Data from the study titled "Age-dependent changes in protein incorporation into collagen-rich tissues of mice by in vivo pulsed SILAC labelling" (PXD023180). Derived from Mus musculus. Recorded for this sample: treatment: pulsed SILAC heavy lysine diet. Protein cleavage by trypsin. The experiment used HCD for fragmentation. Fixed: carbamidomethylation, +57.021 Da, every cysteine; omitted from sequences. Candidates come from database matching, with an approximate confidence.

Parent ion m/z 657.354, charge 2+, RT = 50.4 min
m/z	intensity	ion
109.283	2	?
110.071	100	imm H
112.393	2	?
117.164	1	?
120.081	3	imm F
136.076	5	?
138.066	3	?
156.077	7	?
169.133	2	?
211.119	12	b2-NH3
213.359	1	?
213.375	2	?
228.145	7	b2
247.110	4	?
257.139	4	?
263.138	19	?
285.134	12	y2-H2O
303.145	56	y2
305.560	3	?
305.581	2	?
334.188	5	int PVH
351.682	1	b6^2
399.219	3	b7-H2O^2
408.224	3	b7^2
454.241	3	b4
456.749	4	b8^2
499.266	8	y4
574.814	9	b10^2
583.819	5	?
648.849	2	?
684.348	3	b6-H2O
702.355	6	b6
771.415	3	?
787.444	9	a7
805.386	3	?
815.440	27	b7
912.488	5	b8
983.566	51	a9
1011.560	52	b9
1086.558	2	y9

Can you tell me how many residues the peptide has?
Residue count: 11.

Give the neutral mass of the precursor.
1312.693 Da, which is the difference m/z − 1.00728 multiplied by 2.

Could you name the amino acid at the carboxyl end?
It is phenylalanine (F).

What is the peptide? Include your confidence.
#1 ARPEFTLPVHF: almost certain, 99%